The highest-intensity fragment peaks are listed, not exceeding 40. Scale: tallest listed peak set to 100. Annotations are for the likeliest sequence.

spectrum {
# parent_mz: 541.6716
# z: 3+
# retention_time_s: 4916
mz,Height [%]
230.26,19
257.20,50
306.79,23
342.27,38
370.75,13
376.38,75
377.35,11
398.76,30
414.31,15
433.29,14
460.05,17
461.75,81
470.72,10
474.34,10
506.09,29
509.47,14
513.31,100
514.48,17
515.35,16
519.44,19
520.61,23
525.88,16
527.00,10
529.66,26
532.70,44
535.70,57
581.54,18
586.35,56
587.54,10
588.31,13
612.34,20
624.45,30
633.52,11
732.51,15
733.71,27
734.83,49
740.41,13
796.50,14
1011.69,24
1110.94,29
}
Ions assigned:
| m/z | ion |
|---|---|
| 376.38 | y1 |
| 513.31 | y2 |
| 257.20 | y2++ |
| 612.34 | y3 |
| 306.79 | y3++ |
| 740.41 | y5 |
| 414.31 | y6++ |
| 519.44 | y8++ |
| 586.35 | b4 |
| 796.50 | b6 |
| 398.76 | b6++ |
| 1011.69 | b9 |
| 624.45 | b11++ |
| 581.54 | y10-H2O++ |
| 433.29 | b7-H2O++ |
| 342.27 | y4++ or b5++ |
| 461.75 | b8-H2O++ or y7-H2O++ |
| 470.72 | y7++ or b8++ |
| 535.70 | parent-H2O+++ |
| 377.35 | y1 13C |
| 514.48 | y2 13C |
| 587.54 | b4 13C |
Best candidate: (+229.16)-TLAAPLSGAVHK(+229.16) (99%)
Modified residues: a TMT 6/10/11-plex tag on the N-terminus and a TMT 6/10/11-plex tag on K12
Molecular formula: C68[13C]8H129N17[15N]2O19
Matched intensity: 66%
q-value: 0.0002
From protein: U3 small nucleolar RNA-associated protein 6 (PAPYR_1408, A0ABQ8USW3)
Location: 837-848
Protein's organism: Paratrimastix pyriformis
Precursor neutral mass: 1621.993 Da

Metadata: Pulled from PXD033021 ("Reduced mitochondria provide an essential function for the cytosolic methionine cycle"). The sample was taken from Paratrimastix pyriformis. Conditions of this sample: material: cells; tmt channels: differential centrifugation subcellular fractions (LOPIT). The peptides come from proteins digested with trypsin. Acquisition details: instrument Orbitrap Fusion, fragmentation CID. Fragments were measured at unit resolution, so match them within 0.5 m/z.